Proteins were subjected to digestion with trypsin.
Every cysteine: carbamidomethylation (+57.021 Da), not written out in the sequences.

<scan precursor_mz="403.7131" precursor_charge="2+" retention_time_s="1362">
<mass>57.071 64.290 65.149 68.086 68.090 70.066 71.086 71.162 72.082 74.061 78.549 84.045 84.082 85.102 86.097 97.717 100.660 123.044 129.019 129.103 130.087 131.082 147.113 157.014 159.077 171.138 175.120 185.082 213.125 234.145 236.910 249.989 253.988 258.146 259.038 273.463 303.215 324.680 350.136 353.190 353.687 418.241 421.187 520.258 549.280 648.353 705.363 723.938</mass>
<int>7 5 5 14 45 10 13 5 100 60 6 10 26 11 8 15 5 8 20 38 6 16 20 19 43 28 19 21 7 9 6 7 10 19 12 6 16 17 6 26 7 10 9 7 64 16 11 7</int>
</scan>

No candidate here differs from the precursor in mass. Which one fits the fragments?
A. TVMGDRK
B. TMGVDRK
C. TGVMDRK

Chosen: C (TGVMDRK). b and y ions matched in the spectrum: 5 for A, 5 for B and 9 for C.

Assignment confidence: 99%
Peak assignments:
72.082,imm V
549.280,y4
74.061,a1
159.077,b2
129.103,y1-H2O
84.082,imm K-NH3
353.190,y6 2+
147.113,y1
258.146,b3
324.680,y5 2+
131.082,a2
648.353,y5
303.215,y2
418.241,y3
130.087,y1-NH3